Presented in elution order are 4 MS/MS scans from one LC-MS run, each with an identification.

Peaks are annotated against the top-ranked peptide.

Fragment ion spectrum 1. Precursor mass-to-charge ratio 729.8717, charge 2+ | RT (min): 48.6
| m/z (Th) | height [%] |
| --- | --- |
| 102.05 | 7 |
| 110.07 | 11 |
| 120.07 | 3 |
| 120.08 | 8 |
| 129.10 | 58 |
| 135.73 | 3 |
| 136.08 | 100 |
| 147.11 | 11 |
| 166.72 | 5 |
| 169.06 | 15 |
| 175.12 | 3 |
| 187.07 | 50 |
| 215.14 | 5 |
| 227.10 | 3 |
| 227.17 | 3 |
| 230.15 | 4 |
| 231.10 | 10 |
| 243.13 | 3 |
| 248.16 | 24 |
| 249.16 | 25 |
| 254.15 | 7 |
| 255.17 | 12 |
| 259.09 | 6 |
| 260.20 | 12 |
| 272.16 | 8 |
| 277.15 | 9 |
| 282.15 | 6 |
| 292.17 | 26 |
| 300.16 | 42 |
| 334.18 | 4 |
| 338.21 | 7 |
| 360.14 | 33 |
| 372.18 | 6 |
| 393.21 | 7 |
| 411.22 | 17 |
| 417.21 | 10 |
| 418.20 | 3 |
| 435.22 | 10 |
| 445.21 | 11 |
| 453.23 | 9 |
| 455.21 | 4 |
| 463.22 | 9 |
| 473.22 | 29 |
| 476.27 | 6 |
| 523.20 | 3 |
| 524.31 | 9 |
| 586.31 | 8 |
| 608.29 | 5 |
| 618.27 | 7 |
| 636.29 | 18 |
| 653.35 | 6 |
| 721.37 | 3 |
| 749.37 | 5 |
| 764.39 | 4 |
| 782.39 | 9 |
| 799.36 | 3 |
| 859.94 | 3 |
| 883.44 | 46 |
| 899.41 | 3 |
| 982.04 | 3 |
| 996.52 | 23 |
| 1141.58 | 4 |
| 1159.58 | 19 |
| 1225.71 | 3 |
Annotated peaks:
* 120.07 = y(1)
* 248.16 = y(2)
* 411.22 = y(3)
* 524.31 = y(4)
* 653.35 = y(5)
* 782.39 = y(6)
* 883.44 = y(7)
* 996.52 = y(8)
* 1159.58 = y(9)
* 187.07 = b(2)
* 300.16 = b(3)
* 463.22 = b(4)
* 230.15 = y(2)-18
* 393.21 = y(3)-18
* 764.39 = y(6)-18
* 1141.58 = y(9)-18
* 169.06 = b(2)-18
* 282.15 = b(3)-18
* 445.21 = b(4)-18
* 102.05 = a(1)
* 272.16 = a(3)
* 435.22 = a(4)
* 215.14 = IT internal
* 231.10 = TE internal
* 243.13 = EI internal
* 249.16 = LY-28 internal
* 259.09 = EE internal
* 277.15 = LY internal
* 292.17 = YK internal
* 334.18 = GLY internal
* 360.14 = TEE internal
* 372.18 = EEI internal
* 473.22 = ITEE internal
* 136.08 = Y immonium
Hits:
1. EGLYITEEIYKT [0.99]
Molecular formula: C67H103N13O23
Precursor mass error: -0.1 ppm
Share of listed intensity explained: 71%
Measured neutral mass: 1457.729 Da

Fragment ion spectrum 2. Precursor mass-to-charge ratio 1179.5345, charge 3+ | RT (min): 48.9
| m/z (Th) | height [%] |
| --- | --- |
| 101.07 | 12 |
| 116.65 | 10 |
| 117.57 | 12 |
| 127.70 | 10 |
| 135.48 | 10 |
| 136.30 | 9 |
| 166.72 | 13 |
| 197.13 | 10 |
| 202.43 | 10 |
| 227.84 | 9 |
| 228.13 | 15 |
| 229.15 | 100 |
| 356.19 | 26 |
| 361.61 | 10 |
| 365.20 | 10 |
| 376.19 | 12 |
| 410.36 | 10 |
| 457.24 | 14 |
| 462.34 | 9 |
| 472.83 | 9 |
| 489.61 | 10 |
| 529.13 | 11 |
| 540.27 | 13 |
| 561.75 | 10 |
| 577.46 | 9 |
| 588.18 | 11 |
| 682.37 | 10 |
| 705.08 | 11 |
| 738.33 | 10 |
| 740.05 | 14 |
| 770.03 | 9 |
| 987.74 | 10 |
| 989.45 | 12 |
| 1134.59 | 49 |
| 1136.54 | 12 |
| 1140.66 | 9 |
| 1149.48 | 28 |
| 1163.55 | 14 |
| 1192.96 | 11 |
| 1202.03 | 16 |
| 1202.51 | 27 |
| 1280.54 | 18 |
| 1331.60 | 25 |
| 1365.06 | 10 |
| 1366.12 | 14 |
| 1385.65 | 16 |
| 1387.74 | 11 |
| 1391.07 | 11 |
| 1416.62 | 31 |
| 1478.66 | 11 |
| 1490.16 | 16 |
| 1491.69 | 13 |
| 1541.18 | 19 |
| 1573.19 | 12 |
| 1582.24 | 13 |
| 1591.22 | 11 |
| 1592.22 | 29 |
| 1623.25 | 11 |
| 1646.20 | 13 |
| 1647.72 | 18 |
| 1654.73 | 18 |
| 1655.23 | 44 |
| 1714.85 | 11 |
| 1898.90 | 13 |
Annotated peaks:
* 229.15 = y(2)
* 376.19 = y(3)
* 989.45 = y(9)
* 1149.48 = y(10)
* 1478.66 = y(13)
* 1202.03 = y(21)^2
* 1366.12 = y(24)^2
* 1416.62 = y(25)^2
* 1490.16 = y(26)^2
* 1591.22 = y(28)^2
* 1655.23 = y(29)^2
* 228.13 = b(2)
* 356.19 = b(3)
* 457.24 = b(4)
* 1134.59 = b(10)
* 1387.74 = b(13)
* 1898.90 = b(17)
* 1654.73 = b(29)^2
* 1623.25 = y(29)-64^2
* 540.27 = b(5)-18
* 1646.20 = b(29)-17^2
* 101.07 = Q immonium
Hits:
1. LNQTTFTATRPGVYYGQC(cam)SEIC(cam)GANHSFM(ox)PI [0.90]
Molecular formula: C153H230N42O49S3
Precursor mass error: -4.0 ppm
Share of listed intensity explained: 49%
Measured neutral mass: 3535.582 Da

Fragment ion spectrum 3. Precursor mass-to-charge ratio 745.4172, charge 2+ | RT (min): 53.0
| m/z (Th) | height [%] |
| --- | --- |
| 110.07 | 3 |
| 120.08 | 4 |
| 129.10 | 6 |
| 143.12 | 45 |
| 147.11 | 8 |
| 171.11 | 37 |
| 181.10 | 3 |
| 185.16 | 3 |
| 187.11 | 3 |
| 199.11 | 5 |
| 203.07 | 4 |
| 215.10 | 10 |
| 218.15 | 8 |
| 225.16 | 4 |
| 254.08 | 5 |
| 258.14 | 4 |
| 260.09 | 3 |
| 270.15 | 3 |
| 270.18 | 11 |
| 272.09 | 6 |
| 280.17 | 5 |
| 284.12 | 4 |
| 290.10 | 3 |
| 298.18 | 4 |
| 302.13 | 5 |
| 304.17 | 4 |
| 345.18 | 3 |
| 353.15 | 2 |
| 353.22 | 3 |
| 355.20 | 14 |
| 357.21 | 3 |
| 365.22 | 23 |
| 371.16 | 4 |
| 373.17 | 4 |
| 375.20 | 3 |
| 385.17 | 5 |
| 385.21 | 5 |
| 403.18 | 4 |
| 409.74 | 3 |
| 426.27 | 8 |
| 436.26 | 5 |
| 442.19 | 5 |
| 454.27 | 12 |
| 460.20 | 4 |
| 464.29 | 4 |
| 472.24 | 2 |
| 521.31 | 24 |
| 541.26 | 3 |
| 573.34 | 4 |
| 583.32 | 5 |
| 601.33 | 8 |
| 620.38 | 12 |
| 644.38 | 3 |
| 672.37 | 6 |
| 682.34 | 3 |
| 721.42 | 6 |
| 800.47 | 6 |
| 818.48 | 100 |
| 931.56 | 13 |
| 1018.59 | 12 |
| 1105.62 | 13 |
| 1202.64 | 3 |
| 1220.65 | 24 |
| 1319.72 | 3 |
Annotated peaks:
* 147.11 = y(1)
* 218.15 = y(2)
* 365.22 = y(3)
* 464.29 = y(4)
* 521.31 = y(5)
* 620.38 = y(6)
* 721.42 = y(7)
* 818.48 = y(8)
* 409.74 = y(8)^2
* 931.56 = y(9)
* 1018.59 = y(10)
* 1105.62 = y(11)
* 1220.65 = y(12)
* 1319.72 = y(13)
* 171.11 = b(2)
* 270.18 = b(3)
* 385.21 = b(4)
* 472.24 = b(5)
* 129.10 = y(1)-18
* 800.47 = y(8)-18
* 1202.64 = y(12)-18
* 541.26 = b(6)-18
* 143.12 = a(2)
* 357.21 = a(4)
* 181.10 = PT-18 internal
* 187.11 = VD-28 internal
* 199.11 = PT internal
* 203.07 = DS internal
* 215.10 = VD internal
* 258.14 = TVG internal
* 272.09 = DSS-18 internal
* 280.17 = SLP-18 internal
* 284.12 = VDS-18 internal
* 290.10 = DSS internal
* 298.18 = SLP internal
* 302.13 = VDS internal
* 304.17 = GVF internal
* 355.20 = PTVG internal
* 375.20 = GVFA internal
* 403.18 = DSSL internal
* 454.27 = PTVGV internal
* 601.33 = PTVGVF internal
* 120.08 = F immonium
Hits:
1. GLVDSSLPTVGVFAK [0.99]
Molecular formula: C68H112N16O21
Precursor mass error: +0.7 ppm
Share of listed intensity explained: 85%
Measured neutral mass: 1488.820 Da

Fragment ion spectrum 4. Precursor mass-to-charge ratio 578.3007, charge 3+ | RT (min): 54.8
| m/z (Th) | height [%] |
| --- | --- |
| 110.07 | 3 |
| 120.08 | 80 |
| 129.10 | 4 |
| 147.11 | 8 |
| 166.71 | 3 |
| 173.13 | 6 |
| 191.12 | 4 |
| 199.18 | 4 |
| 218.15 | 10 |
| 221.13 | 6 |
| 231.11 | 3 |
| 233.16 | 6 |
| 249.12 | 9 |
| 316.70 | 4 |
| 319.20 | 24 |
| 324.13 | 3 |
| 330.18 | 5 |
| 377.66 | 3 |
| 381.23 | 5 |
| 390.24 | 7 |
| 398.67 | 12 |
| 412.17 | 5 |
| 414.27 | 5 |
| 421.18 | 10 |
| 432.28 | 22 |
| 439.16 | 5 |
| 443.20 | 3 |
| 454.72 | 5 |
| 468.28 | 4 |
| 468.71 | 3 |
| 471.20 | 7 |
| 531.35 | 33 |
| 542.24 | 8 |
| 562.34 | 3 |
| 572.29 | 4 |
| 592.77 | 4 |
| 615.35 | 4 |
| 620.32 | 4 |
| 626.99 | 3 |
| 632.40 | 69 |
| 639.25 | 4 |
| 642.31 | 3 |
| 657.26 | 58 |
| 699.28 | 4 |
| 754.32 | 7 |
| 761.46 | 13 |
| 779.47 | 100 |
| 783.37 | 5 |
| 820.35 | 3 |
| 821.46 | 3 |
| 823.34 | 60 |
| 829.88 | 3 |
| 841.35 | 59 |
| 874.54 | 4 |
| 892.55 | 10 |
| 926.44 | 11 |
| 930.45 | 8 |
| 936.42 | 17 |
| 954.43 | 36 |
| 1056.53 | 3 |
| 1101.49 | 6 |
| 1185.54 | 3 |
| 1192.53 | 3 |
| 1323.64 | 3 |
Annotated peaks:
* 147.11 = y(1)
* 218.15 = y(2)
* 319.20 = y(3)
* 432.28 = y(4)
* 531.35 = y(5)
* 632.40 = y(6)
* 316.70 = y(6)^2
* 779.47 = y(7)
* 390.24 = y(7)^2
* 892.55 = y(8)
* 471.20 = b(4)
* 542.24 = b(5)
* 657.26 = b(6)
* 754.32 = b(7)
* 377.66 = b(7)^2
* 841.35 = b(8)
* 421.18 = b(8)^2
* 954.43 = b(9)
* 1101.49 = b(10)
* 129.10 = y(1)-18
* 414.27 = y(4)-18
* 761.46 = y(7)-18
* 381.23 = y(7)-18^2
* 874.54 = y(8)-18
* 639.25 = b(6)-18
* 823.34 = b(8)-18
* 412.17 = b(8)-18^2
* 936.42 = b(9)-18
* 468.71 = b(9)-18^2
* 592.77 = b(11)-18^2
* 642.31 = b(12)-18^2
* 191.12 = a(2)
* 443.20 = a(4)
* 926.44 = a(9)
* 572.29 = precursor-18^3
* 221.13 = FT-28 internal
* 231.11 = FT-18 internal
* 249.12 = FT internal
* 324.13 = DHA internal
* 439.16 = DHAD internal
* 110.07 = H immonium
* 120.08 = F immonium
Hits:
1. AFDHADPSIFTVLTAK [0.99]
Molecular formula: C80H121N19O24
Precursor mass error: -1.7 ppm
Share of listed intensity explained: 89%
Measured neutral mass: 1731.880 Da

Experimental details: Material from Homo sapiens was analysed. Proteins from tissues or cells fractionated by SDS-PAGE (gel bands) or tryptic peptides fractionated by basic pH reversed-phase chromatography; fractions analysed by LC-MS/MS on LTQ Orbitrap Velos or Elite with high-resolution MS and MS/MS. Recorded for this sample: clinical group: histologically normal; time: adult; material: liver; extract: SDS-PAGE gel protein fractionation; method: gel fractionation, LTQ Orbitrap Velos; fraction: 06. Fragmentation was carried out by HCD.